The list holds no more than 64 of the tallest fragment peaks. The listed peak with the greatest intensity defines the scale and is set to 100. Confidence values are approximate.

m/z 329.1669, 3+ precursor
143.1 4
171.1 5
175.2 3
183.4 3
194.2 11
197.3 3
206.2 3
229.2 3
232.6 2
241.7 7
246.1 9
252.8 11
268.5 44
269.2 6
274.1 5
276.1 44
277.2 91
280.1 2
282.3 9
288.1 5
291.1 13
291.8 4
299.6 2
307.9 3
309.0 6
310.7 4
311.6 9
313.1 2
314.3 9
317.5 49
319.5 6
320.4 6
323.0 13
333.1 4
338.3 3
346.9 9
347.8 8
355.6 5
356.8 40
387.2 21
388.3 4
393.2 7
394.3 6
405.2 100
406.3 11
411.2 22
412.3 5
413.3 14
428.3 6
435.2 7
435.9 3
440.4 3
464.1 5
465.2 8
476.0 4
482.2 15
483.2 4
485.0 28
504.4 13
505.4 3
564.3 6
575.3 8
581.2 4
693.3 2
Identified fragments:
y1 +R: 175.2
y2 +T: 276.1
y3 +E: 405.2
y4 +V: 504.4
y4^2: 252.8
y5 +A: 575.3
y5^2: 288.1
y6^2 +H: 356.8
y7^2 +I: 413.3
b2 +C[Carbamidomethyl]I: 274.1
b3 +H: 411.2
b4 +A: 482.2
b5 +V: 581.2
b5^2: 291.1
b6^2 +E: 355.6
y3-H2O: 387.2
b5-H2O^2: 282.3
b6-H2O^2: 346.9
a2: 246.1
y3-H2O+i: 388.3
b3+i: 412.3
b4+i: 483.2
y4+i: 505.4
Peptide matches: {"C[Carbamidomethyl]IHAVETR": 0.99}
PTMs: carbamidomethylation on C1
Formula: C40H68N14O13S
Monoisotopic mass: 984.4811 Da
Mass error: -2.3 ppm
Intensity explained: 47%
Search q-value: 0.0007
Precursor neutral mass: 984.479 Da
Residues whose order the peaks leave open: none

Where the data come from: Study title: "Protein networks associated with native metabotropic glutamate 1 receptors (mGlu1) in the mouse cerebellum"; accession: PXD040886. Taxon: Mus musculus. Digested with trypsin. Data were collected with CID fragmentation on LTQ Orbitrap. The fragment scans are low resolution (about ±0.5 m/z).